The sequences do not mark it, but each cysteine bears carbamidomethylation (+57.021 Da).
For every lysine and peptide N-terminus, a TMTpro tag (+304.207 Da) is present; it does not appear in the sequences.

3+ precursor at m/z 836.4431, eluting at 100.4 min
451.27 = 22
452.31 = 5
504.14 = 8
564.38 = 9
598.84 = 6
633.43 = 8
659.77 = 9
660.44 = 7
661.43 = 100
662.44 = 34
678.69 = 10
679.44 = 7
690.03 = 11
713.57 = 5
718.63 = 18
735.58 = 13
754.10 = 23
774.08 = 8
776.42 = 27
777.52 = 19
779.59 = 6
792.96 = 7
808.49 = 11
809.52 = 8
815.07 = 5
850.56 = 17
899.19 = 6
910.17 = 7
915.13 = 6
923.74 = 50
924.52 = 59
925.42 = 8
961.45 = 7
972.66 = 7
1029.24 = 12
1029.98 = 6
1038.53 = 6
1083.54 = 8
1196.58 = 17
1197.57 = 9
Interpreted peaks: y1 at 451.27, y2 at 564.38, y3 at 661.43, y4 at 808.49, y6 at 1038.53, b5 at 776.42, b7 at 1083.54, b8 at 1196.58, b8²⁺ at 598.84, b9²⁺ at 678.69, b10²⁺ at 735.58, b12²⁺ at 850.56, b14²⁺ at 972.66, b15²⁺ at 1029.24, b13-H2O²⁺ at 915.13, b13²⁺ or y5 at 923.74, y1 isotope at 452.31, y3 isotope at 662.44, b8 isotope at 1197.57
Proposed peptide: VDSAVFCLCLDDFPIK
Conf.: near certain
Chemical formula: C101[13C]14H181N21[15N]4O32S2 | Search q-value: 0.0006

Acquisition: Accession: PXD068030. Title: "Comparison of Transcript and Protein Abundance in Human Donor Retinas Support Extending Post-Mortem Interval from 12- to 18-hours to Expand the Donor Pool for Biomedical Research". The specimen is from Homo sapiens. The digesting enzyme was trypsin. Fragmentation was carried out by CID, with Orbitrap Eclipse as the instrument. Fragment m/z values are accurate only to about 0.5.